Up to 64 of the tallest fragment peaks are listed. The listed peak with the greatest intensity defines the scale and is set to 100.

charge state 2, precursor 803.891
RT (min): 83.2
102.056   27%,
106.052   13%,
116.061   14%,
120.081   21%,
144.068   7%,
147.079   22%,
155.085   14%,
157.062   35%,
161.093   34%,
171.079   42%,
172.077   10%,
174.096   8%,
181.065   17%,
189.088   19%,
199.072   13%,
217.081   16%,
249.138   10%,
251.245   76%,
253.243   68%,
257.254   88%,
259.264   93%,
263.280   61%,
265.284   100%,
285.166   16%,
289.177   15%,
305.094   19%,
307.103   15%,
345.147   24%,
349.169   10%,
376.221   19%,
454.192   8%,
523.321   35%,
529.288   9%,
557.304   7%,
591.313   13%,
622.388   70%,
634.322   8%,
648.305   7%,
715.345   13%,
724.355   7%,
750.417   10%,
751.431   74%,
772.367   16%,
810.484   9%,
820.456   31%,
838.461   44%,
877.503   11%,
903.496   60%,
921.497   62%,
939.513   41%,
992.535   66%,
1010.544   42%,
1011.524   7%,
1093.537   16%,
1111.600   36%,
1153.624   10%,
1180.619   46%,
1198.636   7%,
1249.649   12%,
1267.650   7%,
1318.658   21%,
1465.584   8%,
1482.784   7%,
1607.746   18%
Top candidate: [+304.2071]-AFVESTATSSSES (firm)
Calculated mass: 1605.7695 Da; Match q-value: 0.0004; Species: Cricetulus griseus; Precursor neutral mass: 1605.767 Da
Assignments: 523.321 (b2+), 622.388 (b3+), 751.431 (b4+), 838.461 (b5+), 939.513 (b6+), 1010.544 (b7+), 1111.600 (b8+), 1198.636 (b9+), 217.081 (y2-H2O+), 820.456 (b5-H2O+), 921.497 (b6-H2O+), 992.535 (b7-H2O+), 1180.619 (b9-H2O+), 1267.650 (b10-H2O+), 102.056 (imm(E)), 120.081 (imm(F))

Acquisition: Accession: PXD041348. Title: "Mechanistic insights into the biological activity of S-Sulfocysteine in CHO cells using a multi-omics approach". The sample was sourced from Cricetulus griseus. Experimental condition: run type: fraction series; strain: CHO-K1 GS; material: cells; extract: tryptic peptides, high pH reversed-phase fraction; fraction: fraction 1. enzyme=trypsin. Source instrument: timsTOF Pro.